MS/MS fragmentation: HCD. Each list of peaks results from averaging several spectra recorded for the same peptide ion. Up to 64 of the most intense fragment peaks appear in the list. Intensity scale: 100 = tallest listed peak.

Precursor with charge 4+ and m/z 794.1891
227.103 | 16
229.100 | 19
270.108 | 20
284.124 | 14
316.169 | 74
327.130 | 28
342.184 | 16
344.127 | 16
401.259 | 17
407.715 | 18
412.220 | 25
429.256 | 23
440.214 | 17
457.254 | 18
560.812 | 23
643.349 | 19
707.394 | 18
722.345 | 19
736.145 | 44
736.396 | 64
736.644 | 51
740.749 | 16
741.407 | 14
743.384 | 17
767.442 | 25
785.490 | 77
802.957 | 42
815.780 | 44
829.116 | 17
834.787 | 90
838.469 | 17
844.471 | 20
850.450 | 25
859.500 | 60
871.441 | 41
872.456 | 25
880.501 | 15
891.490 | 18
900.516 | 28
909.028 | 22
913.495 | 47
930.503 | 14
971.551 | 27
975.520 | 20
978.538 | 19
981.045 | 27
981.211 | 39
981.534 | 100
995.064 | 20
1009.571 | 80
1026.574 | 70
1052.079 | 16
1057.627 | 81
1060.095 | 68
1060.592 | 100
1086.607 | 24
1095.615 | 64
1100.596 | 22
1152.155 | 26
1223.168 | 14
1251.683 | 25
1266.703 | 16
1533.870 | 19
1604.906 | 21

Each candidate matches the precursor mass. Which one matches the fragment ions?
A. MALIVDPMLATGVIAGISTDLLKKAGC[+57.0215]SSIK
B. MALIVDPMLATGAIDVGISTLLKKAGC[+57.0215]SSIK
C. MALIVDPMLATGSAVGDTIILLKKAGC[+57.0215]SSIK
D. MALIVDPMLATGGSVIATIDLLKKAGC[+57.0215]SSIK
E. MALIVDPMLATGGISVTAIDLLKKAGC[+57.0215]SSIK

Candidate D. The counts of b and y ions that match are 13 for A, 13 for B, 13 for C, 18 for D and 15 for E.

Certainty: high, 99%
Fragment annotation: [(316.169, "b3"), (342.184, "int. PML"), (344.127, "int. DPM"), (401.259, "a4"), (429.256, "b4"), (643.349, "b6"), (722.345, "y7"), (767.442, "y14 2+"), (802.957, "y15 2+"), (844.471, "y25 3+"), (850.450, "y8"), (859.500, "y16 2+"), (871.441, "b8"), (872.456, "b8 isotope"), (900.516, "y17-NH3 2+"), (909.028, "y17 2+"), (978.538, "y9"), (1009.571, "y20 2+"), (1060.095, "y21 2+"), (1060.592, "y21 2+ isotope"), (1086.607, "y22-H2O 2+"), (1095.615, "y22 2+"), (1152.155, "y23 2+"), (1533.870, "y14"), (1604.906, "y15")]